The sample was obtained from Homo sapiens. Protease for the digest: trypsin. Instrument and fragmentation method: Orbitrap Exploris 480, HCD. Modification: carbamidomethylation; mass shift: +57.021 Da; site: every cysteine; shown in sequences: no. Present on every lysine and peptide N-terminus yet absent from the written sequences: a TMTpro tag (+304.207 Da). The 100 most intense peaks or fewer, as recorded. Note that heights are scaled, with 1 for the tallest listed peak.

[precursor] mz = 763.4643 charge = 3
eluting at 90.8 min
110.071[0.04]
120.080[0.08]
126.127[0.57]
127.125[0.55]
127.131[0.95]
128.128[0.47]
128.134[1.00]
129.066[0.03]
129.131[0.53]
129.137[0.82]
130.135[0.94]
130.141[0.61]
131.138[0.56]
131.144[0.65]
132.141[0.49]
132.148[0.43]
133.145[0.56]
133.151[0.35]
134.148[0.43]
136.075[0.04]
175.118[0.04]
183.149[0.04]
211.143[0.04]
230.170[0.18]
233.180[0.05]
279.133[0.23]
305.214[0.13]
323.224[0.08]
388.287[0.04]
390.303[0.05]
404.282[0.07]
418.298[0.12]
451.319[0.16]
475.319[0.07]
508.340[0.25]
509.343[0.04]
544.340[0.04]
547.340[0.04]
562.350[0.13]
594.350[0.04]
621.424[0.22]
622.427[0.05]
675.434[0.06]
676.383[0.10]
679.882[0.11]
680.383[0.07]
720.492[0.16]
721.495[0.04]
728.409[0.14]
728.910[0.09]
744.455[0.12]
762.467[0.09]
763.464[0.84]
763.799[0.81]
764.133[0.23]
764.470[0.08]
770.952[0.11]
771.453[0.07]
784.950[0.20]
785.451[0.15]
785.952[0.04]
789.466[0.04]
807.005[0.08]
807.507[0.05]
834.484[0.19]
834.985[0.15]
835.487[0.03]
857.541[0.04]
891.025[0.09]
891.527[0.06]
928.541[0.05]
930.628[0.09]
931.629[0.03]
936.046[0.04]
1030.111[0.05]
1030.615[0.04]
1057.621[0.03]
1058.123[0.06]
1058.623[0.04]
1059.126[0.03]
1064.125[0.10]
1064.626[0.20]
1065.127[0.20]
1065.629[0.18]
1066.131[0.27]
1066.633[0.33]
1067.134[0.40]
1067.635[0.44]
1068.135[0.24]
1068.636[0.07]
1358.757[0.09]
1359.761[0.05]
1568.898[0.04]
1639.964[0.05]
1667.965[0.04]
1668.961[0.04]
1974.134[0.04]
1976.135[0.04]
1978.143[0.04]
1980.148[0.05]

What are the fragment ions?
451.319 [y1], 508.340 [y2], 621.424 [y3], 720.492 [y4], 930.628 [y6], 807.005 [y12++], 936.046 [y14++], 418.298 [b1], 547.340 [b2], 676.383 [b3], 789.466 [b4], 594.350 [b7++], 1358.757 [b9], 679.882 [b9++], 728.409 [b10++], 1568.898 [b11], 784.950 [b11++], 1667.965 [b12], 834.484 [b12++], 891.025 [b13++], 928.541 [b5-NH3], 390.303 [a1], 1639.964 [a12], 763.464 [prec+++], 183.149 [int(PI-CO)], 211.143 [int(PI)], 305.214 [intact tag], 126.127 [reporter], 127.125 [reporter], 127.131 [reporter], 128.128 [reporter], 128.134 [reporter], 129.131 [reporter], 129.137 [reporter], 130.135 [reporter], 130.141 [reporter], 131.138 [reporter], 131.144 [reporter], 132.141 [reporter], 132.148 [reporter], 133.145 [reporter], 133.151 [reporter], 134.148 [reporter], 509.343 [y2 isotope], 622.427 [y3 isotope], 680.383 [b9++ isotope], 721.495 [y4 isotope], 728.910 [b10++ isotope], 763.799 [prec+++ isotope], 764.133 [prec+++ 2nd isotope], 764.470 [prec+++ 3rd isotope], 785.451 [b11++ isotope], 785.952 [b11++ 2nd isotope], 807.507 [y12++ isotope], 834.985 [b12++ isotope], 835.487 [b12++ 2nd isotope], 891.527 [b13++ isotope], 931.629 [y6 isotope], 1359.761 [b9 isotope], 1668.961 [b12 isotope]

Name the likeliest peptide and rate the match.
IEEIRLEGNPIVLGK
Reliability: very high